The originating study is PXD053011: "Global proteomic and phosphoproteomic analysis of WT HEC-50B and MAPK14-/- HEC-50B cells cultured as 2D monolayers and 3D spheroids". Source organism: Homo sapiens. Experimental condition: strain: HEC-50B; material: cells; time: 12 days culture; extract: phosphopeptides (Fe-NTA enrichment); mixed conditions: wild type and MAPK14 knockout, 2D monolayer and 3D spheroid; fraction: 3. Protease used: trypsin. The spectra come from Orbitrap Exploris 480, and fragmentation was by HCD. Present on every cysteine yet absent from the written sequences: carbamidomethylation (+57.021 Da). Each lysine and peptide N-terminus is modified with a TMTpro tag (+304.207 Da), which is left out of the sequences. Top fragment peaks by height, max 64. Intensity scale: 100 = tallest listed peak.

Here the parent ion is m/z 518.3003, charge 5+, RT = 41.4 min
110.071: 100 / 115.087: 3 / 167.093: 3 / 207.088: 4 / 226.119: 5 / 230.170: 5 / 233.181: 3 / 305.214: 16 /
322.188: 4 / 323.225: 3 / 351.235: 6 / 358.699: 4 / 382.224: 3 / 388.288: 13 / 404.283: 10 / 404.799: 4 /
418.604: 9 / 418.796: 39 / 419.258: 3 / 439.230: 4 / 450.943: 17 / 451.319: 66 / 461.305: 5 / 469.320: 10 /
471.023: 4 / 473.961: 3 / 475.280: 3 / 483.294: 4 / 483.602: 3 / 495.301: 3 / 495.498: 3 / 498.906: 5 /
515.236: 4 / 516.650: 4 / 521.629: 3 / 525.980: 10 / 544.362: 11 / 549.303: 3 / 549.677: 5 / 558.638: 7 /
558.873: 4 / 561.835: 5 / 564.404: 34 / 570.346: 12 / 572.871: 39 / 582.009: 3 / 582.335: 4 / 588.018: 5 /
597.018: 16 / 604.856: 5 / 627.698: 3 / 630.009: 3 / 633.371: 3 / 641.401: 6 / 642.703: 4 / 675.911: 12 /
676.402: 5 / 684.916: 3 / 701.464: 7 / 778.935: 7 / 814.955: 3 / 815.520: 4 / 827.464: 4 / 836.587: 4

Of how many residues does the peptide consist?
Peptide length = 15 residues.

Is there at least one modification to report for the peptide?
Modified: yes (phosphorylation on S8).

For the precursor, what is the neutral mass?
Using (m/z − 1.00728) × 5, the mass is 2586.465 Da.

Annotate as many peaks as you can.
451.319 is y1 | 564.404 is y2 | 701.464 is y3 | 351.235 is y3++ | 570.346 is y7++ | 404.283 is b1 | 836.587 is b2 | 418.796 is b2++ | 544.362 is b5++ | 572.871 is b6++ | 641.401 is b7++ | 483.602 is b8+++ | 558.638 is b10+++ | 561.835 is y7-NH3++ | 604.856 is y8-H3PO4++ | 778.935 is y12-H3PO4++ | 827.464 is y13-H3PO4++ | 675.911 is b8-H3PO4++ | 226.119 is internal-PQ | 439.230 is internal-PQVN | 110.071 is Imm-H | 305.214 is cleaved tag

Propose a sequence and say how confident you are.
VKPPGGHS[+79.9663]PQVNHLK
Confidence: 99%
Competing matches: none in contention

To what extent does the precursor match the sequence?
Using the theoretical m/z of 518.2996, one obtains an error of +1.3 ppm.

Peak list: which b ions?
b1, b2, b5, b6, b7, b8 and b10.